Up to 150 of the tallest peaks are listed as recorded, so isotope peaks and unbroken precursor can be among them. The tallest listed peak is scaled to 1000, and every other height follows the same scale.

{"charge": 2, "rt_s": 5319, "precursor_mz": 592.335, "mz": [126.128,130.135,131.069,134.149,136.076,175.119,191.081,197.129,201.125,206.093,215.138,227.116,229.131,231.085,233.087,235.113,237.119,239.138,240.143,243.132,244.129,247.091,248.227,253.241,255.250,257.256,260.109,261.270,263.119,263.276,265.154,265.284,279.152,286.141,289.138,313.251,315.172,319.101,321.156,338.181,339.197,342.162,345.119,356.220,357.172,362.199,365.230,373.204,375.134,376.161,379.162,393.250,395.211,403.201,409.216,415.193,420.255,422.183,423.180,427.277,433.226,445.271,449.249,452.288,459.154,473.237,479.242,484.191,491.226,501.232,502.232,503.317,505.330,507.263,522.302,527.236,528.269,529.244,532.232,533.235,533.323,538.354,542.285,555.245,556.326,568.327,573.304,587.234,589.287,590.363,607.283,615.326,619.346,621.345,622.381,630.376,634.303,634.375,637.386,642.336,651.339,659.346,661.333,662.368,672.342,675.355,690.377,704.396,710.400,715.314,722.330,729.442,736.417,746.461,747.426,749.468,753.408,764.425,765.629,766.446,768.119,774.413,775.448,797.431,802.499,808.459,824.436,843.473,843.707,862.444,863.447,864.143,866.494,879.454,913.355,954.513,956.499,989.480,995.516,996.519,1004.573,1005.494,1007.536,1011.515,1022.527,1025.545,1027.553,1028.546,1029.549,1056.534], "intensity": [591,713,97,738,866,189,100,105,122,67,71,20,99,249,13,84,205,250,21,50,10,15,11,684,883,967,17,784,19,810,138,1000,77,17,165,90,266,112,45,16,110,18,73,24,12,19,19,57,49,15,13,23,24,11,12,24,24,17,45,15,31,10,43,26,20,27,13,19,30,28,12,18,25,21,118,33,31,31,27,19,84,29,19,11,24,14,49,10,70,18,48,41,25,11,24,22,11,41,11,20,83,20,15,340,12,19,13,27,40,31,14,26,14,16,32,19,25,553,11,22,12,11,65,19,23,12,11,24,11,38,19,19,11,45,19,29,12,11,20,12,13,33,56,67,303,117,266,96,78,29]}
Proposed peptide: [TMTpro]-DLELAYR (prob. 95%)
PTMs: a TMTpro tag on the N-terminus
Elemental formula: C47[13C]7H87N11[15N]2O16
Monoisotopic mass: 1182.6569 Da
Explained intensity: 29%
Backbone bonds with an ion: 6 of 6
Source protein: Small ribosomal subunit protein mS39 (Ptcd3, A0A8C2LV87)
Fragment matches: 126.128 (tag reporter), 130.135 (tag reporter), 134.149 (tag reporter), 136.076 (immonium Y), 175.119 (y1), 321.156 (y2-NH3), 338.181 (y2), 409.216 (y3), 505.330 (a2), 522.302 (y4), 533.323 (b2), 634.375 (a3), 651.339 (y5), 662.368 (b3), 764.425 (y6), 775.448 (b4)

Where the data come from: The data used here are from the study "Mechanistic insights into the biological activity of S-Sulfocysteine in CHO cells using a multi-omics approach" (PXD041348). Sample from Cricetulus griseus. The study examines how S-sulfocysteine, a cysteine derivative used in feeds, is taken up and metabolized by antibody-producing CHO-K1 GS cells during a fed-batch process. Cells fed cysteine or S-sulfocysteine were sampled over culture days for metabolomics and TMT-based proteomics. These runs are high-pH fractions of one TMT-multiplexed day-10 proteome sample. Experimental condition: run type: fraction series; strain: CHO-K1 GS; material: cells; extract: tryptic peptides, high pH reversed-phase fraction; fraction: fraction 2. The peptides come from proteins digested with trypsin. Tandem mass spectra were obtained on timsTOF Pro.